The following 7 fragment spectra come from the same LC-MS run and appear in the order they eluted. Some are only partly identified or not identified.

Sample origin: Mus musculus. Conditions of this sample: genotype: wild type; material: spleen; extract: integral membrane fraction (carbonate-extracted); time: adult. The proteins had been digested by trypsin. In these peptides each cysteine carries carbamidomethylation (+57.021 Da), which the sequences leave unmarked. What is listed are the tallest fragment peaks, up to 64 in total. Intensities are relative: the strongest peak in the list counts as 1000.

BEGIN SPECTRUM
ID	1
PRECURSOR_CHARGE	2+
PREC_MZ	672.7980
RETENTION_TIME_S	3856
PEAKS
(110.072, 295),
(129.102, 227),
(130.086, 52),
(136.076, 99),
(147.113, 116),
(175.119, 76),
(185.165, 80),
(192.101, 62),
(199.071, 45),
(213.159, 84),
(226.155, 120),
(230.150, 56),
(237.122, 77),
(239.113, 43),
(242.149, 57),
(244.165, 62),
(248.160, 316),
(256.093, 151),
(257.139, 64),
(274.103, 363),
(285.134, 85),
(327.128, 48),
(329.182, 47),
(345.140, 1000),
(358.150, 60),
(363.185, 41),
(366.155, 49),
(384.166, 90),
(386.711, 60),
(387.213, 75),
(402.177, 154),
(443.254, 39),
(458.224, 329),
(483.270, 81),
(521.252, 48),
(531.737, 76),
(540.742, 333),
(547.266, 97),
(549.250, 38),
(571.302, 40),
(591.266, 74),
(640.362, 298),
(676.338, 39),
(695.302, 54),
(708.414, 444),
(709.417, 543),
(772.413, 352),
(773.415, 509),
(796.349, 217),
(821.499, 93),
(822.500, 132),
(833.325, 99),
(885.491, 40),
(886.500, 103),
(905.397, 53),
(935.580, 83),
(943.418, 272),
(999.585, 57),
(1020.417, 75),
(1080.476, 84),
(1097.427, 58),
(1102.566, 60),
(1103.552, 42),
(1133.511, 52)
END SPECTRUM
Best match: YTHFTCATDTK (prob. 0.99)
Modifications: only the fixed ones
Mass error: -0.1 ppm
Bonds covered: 8 of 10
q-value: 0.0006
Observed mass: 1343.581 Da
Order taken from the database: C6-T8
Fragment ions: 147.113 y(1), 248.160 y(2), 363.185 y(3), 695.302 y(6), 796.349 y(7), 943.418 y(8), 1080.476 y(9), 540.742 y(9) 2+, 591.266 y(10) 2+, 402.177 b(3), 549.250 b(4), 1097.427 b(9), 129.102 y(1)-H2O, 130.086 y(1)-NH3, 230.150 y(2)-H2O, 531.737 y(9)-H2O 2+, 384.166 b(3)-H2O, 237.122 a(2), 521.252 a(4), 110.072 imm(H), 136.076 imm(Y)

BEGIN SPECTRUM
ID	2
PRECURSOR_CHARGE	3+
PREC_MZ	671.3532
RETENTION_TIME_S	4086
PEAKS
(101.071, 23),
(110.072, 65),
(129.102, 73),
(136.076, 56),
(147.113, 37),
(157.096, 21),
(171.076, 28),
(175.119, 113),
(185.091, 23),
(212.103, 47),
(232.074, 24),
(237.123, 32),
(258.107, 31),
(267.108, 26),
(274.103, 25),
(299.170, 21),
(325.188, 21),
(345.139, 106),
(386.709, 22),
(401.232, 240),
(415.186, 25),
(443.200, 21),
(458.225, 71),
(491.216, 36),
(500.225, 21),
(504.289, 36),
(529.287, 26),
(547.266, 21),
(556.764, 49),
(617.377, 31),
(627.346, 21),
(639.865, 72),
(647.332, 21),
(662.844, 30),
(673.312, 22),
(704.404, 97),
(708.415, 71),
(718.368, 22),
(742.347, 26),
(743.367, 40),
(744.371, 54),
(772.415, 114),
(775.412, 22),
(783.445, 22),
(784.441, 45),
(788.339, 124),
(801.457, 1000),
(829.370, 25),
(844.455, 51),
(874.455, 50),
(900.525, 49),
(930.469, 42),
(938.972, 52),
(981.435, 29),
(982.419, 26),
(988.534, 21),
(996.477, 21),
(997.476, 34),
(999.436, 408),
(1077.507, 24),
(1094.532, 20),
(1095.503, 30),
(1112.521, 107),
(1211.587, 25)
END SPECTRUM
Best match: [+27.9949]-AASGTKEDPNLVPSISNKR (prob. 0.80); something else (prob. 0.20)
Observed mass: 2011.038 Da
Fragment ions: 175.119 y(1), 504.289 y(4), 617.377 y(5), 704.404 y(6), 801.457 y(7), 401.232 y(7) 2+, 900.525 y(8), 171.076 b(2), 258.107 b(3), 673.312 b(7), 788.339 b(8), 443.200 b(9) 2+, 999.436 b(10), 500.225 b(10) 2+, 1112.521 b(11), 556.764 b(11) 2+, 1211.587 b(12), 783.445 y(7)-H2O, 981.435 b(10)-H2O, 982.419 b(10)-NH3, 491.216 b(10)-H2O 2+, 1095.503 b(11)-NH3, 157.096 internal PS-CO, 185.091 internal PS, 212.103 internal PN, 325.188 internal PNL, 627.346 internal PSISNK

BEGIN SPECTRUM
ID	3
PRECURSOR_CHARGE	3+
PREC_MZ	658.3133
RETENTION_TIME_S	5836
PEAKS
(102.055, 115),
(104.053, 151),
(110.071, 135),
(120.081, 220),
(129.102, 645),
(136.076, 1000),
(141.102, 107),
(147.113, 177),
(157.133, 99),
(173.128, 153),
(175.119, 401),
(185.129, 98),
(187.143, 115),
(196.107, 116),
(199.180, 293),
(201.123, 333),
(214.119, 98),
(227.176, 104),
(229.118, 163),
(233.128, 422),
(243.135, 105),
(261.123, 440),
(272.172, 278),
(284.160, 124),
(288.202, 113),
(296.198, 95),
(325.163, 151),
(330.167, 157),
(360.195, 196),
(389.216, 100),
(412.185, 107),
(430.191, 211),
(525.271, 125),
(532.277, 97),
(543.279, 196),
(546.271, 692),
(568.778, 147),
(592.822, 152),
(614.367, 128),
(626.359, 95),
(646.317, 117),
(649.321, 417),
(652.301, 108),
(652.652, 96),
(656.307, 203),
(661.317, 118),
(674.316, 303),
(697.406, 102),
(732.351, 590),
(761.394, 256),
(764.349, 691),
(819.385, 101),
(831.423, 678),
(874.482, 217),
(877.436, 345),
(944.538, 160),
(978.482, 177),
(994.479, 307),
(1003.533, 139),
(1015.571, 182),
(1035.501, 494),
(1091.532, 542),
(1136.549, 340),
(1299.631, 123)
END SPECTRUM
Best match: [+27.9949]-KGTDIMYTGTLDCWRK (prob. 0.80); something else (prob. 0.20)
Observed mass: 1971.918 Da
Fragment ions: 147.113 y(1), 649.321 y(4), 325.163 y(4) 2+, 764.349 y(5), 877.436 y(6), 978.482 y(7), 1035.501 y(8), 1136.549 y(9), 568.778 y(9) 2+, 214.119 b(2), 430.191 b(4), 543.279 b(5), 674.316 b(6), 196.107 b(2)-H2O, 412.185 b(4)-H2O, 525.271 b(5)-H2O, 656.307 b(6)-H2O, 129.102 a(1), 646.317 a(6), 652.301 parent-H2O 3+, 201.123 internal DI-CO, 229.118 internal DI, 330.167 internal TDI, 104.053 imm(M), 136.076 imm(Y)

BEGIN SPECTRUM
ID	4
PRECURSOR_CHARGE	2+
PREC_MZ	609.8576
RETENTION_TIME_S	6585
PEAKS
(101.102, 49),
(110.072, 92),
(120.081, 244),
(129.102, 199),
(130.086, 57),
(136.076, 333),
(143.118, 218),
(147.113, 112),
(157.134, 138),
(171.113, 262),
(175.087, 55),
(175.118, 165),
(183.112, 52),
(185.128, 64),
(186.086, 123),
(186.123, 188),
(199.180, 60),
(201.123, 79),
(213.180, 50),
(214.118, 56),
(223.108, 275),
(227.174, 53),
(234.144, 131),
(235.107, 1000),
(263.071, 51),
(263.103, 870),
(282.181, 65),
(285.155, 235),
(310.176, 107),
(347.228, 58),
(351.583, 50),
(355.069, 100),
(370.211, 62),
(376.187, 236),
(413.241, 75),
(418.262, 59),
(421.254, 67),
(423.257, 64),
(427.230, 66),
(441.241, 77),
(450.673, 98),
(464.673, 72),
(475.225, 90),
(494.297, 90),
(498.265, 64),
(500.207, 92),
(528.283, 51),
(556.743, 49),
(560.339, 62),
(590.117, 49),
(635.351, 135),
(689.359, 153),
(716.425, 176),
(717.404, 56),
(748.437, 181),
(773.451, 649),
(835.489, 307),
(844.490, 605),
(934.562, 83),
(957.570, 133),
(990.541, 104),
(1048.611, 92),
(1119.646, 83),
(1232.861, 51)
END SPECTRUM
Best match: VANVS[+27.9949]LLALYK (prob. 0.85); something else (prob. 0.15)
Modifications: formylation on S5
Mass error: -1.1 ppm
Bonds covered: 8 of 10
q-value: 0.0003
Observed mass: 1217.701 Da
Order taken from the database: S5-L7
Fragment ions: 147.113 y(1), 310.176 y(2), 423.257 y(3), 494.297 y(4), 835.489 y(7), 934.562 y(8), 1048.611 y(9), 1119.646 y(10), 171.113 b(2), 285.155 b(3), 129.102 y(1)-H2O, 130.086 y(1)-NH3, 143.118 a(2), 413.241 internal S[+27.9949]LLA, 136.076 imm(Y)

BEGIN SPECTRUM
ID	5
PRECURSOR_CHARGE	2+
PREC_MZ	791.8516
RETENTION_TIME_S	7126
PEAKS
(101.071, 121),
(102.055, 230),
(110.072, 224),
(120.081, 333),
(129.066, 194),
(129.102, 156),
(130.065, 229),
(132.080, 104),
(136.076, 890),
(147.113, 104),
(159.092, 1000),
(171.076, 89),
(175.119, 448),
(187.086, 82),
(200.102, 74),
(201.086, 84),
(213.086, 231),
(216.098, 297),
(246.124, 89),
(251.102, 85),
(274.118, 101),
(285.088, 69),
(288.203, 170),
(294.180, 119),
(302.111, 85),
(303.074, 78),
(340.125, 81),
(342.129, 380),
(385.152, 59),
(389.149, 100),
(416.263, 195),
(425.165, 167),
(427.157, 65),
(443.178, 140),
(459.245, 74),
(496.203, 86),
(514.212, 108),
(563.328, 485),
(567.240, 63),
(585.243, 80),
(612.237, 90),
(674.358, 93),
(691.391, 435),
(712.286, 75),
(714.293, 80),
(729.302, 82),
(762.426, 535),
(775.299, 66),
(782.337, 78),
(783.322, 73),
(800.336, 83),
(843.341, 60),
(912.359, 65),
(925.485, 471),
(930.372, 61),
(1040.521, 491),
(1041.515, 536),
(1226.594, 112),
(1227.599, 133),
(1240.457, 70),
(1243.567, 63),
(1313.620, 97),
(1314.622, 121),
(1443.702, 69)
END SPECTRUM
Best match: S[+27.9949]SHSNAYFYGFFK (prob. 0.20); SS[+27.9949]HSNAYFYGFFK (prob. 0.20); something else (prob. 0.60)
The doubt is over which residue is modified.
Observed mass: 1581.689 Da
Fragment ions (first sequence): 147.113 y(1), 294.180 y(2), 1243.567 y(10), 340.125 b(3), 427.157 b(4), 612.237 b(6), 775.299 b(7), 129.102 y(1)-H2O, 110.072 imm(H), 120.081 imm(F), 136.076 imm(Y)

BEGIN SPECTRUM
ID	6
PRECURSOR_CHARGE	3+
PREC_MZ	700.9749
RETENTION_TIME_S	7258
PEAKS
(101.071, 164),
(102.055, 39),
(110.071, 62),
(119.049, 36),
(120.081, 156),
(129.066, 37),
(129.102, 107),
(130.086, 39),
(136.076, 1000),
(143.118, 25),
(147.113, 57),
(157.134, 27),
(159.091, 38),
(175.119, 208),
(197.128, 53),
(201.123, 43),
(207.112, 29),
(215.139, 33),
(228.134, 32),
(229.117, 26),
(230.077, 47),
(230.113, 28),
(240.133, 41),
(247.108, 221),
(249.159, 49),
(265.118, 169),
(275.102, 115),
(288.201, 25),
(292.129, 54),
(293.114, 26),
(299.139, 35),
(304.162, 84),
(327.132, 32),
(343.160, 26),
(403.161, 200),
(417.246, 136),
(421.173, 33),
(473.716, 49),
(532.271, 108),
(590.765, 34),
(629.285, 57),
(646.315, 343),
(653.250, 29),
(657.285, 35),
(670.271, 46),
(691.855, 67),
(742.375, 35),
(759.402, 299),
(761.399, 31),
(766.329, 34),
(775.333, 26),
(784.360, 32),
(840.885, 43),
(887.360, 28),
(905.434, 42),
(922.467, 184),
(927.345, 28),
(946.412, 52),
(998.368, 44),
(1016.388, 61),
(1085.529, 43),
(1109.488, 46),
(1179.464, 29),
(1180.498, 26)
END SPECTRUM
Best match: no peptide assigned
Observed mass: 2099.903 Da

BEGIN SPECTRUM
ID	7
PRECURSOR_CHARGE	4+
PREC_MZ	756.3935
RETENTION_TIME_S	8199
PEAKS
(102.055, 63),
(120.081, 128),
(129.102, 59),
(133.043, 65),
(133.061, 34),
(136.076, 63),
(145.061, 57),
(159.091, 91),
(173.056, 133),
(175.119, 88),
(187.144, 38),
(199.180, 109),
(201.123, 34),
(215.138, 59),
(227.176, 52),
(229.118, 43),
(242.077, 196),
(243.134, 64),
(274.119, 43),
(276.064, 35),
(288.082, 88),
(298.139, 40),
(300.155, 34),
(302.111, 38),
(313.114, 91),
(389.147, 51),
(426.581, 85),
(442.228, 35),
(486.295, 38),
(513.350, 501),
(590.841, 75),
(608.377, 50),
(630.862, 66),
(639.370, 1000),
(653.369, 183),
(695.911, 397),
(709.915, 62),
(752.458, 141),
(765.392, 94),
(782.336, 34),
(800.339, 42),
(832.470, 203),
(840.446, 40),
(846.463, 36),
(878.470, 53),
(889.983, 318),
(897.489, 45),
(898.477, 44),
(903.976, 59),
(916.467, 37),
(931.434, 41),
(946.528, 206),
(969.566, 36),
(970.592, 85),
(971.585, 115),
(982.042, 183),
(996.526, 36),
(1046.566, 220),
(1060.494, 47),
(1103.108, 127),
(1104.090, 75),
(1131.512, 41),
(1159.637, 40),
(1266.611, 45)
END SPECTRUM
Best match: DGSAS[+27.9949]GTTLLEALDCILPPTRPTDKPLR (prob. 0.40); DGSASGT[+27.9949]TLLEALDCILPPTRPTDKPLR (prob. 0.25); DGSASGTT[+27.9949]LLEALDCILPPTRPTDKPLR (prob. 0.20); something else (prob. 0.15)
The doubt is over which residue is modified.
Observed mass: 3021.545 Da
Fragment ions (first sequence): 175.119 y(1), 513.350 y(4), 590.841 y(10) 2+, 639.370 y(11) 2+, 426.581 y(11) 3+, 695.911 y(12) 2+, 752.458 y(13) 2+, 832.470 y(14) 2+, 889.983 y(15) 2+, 946.528 y(16) 2+, 982.042 y(17) 2+, 1046.566 y(18) 2+, 1103.108 y(19) 2+, 1159.637 y(20) 2+, 173.056 b(2), 931.434 b(10), 1060.494 b(11), 1131.512 b(12), 630.862 y(11)-NH3 2+, 242.077 b(3)-H2O, 313.114 b(4)-H2O, 800.339 b(9)-H2O, 145.061 a(2), 187.144 internal TL-CO, 199.180 internal LL-CO, 201.123 internal LD-CO, 215.138 internal TL, 227.176 internal LL, 229.118 internal LD, 243.134 internal LE, 274.119 internal CI, 276.064 internal DC, 300.155 internal ALD, 389.147 internal LDC, 442.228 internal PTDK, 102.055 imm(E), 133.043 imm(C(cam))